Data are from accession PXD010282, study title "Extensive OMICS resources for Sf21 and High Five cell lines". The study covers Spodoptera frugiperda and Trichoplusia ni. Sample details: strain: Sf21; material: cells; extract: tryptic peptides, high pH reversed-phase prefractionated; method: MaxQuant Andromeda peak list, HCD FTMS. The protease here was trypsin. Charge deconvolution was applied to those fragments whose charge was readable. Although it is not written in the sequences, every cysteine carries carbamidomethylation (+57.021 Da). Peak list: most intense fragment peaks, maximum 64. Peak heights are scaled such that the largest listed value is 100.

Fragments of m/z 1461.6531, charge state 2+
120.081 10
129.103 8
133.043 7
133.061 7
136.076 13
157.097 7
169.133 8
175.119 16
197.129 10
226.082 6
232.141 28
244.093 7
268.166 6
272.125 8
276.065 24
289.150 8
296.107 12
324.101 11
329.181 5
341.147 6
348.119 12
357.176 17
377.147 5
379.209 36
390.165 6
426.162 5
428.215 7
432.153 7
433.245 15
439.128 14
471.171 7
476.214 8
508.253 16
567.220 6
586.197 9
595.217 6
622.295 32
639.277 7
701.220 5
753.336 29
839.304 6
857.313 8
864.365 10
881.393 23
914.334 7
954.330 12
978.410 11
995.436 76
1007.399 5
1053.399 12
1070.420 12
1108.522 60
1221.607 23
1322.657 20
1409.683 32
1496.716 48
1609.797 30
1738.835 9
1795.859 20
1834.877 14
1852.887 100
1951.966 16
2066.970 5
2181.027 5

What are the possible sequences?
GVDCYFDNVGGELSSTIINQMNEFGR
P(correct): 0.99

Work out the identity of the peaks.
y1 (175.119), y2 (232.141), y3 (379.209), y4 (508.253), y5 (622.295), y6 (753.336), y7 (881.393), y8 (995.436), y9 (1108.522), y10 (1221.607), y11 (1322.657), y12 (1409.683), y13 (1496.716), y14 (1609.797), y15 (1738.835), y16 (1795.859), y17 (1852.887), y18 (1951.966), y20 (2181.027), b2 (157.097), b3 (272.125), b4 (432.153), b5 (595.217), b7 (857.313), b9 (1070.420), y7-NH3 (864.365), y8-NH3 (978.410), y17-H2O (1834.877), b7-H2O (839.304), b8-NH3 (954.330), b9-NH3 (1053.399), a2 (129.103), a5 (567.220), int. NE-H2O (226.082), int. NE (244.093), int. DC (276.065), int. CY-CO (296.107), int. CY (324.101), int. GGEL (357.176), int. FDN (377.147), int. DCY (439.128), int. CYF (471.171), int. FDNV (476.214), int. DCYF (586.197), immonium F (120.081), immonium C(cam) (133.043), immonium Y (136.076)